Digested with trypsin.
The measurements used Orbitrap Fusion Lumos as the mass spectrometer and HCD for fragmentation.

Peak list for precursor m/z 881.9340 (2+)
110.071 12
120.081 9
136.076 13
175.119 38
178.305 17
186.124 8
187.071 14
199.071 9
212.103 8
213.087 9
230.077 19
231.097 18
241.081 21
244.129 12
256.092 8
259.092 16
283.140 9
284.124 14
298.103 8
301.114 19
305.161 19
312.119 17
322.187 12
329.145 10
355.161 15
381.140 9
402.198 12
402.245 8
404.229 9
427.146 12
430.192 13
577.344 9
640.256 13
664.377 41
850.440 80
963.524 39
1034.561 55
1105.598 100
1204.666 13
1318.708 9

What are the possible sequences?
EEADNVAAIGESGVVFR
Probability correct: 0.99
Could also be: nothing close

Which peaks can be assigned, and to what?
y11+	1105.598
y8+	850.440
y10+	1034.561
y6+	664.377
y9+	963.524
y1+	175.119
b2-H2O+	241.081
internal ADN	301.114
internal DN	230.077
y2-NH3+	305.161
a2+	231.097
b3-H2O+	312.119
b2+	259.092
internal AD	187.071
y12+	1204.666
b6-H2O+	640.256
b4-H2O+	427.146
internal SGV	244.129
y2+	322.187
internal DNV	329.145
imm. F	120.081
y3-NH3+	404.229
y13+	1318.708
y5+	577.344

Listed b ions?
b2.